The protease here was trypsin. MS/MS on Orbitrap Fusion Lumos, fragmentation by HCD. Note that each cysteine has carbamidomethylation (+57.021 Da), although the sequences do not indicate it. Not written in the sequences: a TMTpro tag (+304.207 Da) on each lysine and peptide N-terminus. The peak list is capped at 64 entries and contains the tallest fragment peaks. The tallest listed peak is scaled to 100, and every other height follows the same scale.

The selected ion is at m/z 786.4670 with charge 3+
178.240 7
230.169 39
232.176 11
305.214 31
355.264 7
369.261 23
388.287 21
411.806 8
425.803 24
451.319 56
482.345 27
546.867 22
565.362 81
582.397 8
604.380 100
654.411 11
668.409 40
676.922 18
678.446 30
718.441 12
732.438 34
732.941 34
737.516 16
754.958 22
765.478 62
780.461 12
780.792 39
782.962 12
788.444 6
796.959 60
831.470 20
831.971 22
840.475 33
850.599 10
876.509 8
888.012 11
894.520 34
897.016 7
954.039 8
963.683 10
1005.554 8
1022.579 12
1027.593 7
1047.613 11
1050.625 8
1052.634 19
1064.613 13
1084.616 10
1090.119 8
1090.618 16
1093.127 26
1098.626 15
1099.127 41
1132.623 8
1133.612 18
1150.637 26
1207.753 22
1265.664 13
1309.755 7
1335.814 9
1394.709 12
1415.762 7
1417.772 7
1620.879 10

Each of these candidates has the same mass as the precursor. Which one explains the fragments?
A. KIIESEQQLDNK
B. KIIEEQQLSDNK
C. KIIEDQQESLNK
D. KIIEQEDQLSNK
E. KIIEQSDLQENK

KIIEDQQESLNK, candidate C. Series b and y, matched ions: 15 for A, 14 for B, 26 for C, 17 for D and 15 for E.

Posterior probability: 99%
Peak assignments: 305.214 is tag ion, 369.261 is b1^2, 425.803 is b2^2, 451.319 is y1, 482.345 is b3^2, 546.867 is b4^2, 565.362 is y2, 604.380 is b5^2, 668.409 is b6^2, 678.446 is y3, 732.438 is b7^2, 732.941 is b7^2+i, 737.516 is b1, 765.478 is y4, 780.461 is precursor-H2O^3, 780.792 is precursor-NH3^3, 788.444 is b8-NH3^2, 796.959 is b8^2, 831.470 is b9-H2O^2, 831.971 is b9-H2O^2+i, 840.475 is b9^2, 850.599 is b2, 876.509 is y5-H2O, 888.012 is b10-H2O^2, 894.520 is y5, 897.016 is b10^2, 954.039 is b11^2, 963.683 is b3, 1005.554 is y6-NH3, 1022.579 is y6, 1132.623 is y7-H2O, 1133.612 is y7-NH3, 1150.637 is y7, 1207.753 is b5, 1265.664 is y8, 1335.814 is b6, 1394.709 is y9, 1620.879 is y11